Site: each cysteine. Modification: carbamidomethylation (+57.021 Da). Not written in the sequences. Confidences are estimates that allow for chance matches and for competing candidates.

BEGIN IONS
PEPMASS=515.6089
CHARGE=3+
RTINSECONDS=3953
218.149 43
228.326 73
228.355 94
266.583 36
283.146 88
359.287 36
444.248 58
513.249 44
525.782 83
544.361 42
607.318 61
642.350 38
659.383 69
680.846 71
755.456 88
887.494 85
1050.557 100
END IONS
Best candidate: LAFYYDLDKQLR
Estimated confidence: 99%
Mods: none
Elemental formula: C73H109N17O20
Calculated monoisotopic mass: 1543.8035 Da
Protein: RIPOR family member 3 (Ripor3, A1L3T7)
Species: Mus musculus
Ions assigned:
ion	m/z
y8	1050.557
y7	887.494
y8 2+	525.782
y10 2+	680.846
y5	659.383
y9 2+	607.318
y7 2+	444.248
y4	544.361
y5-NH3	642.350

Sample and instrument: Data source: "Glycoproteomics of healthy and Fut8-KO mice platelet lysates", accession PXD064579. Source species: Mus musculus. Conditions of this sample: material: platelet lysate; extract: HILIC glycopeptide enrichment of tryptic peptides. Enzymatic digestion was performed using trypsin. The peptide ions were fragmented by HCD; the mass spectrometer was Orbitrap Exploris 480.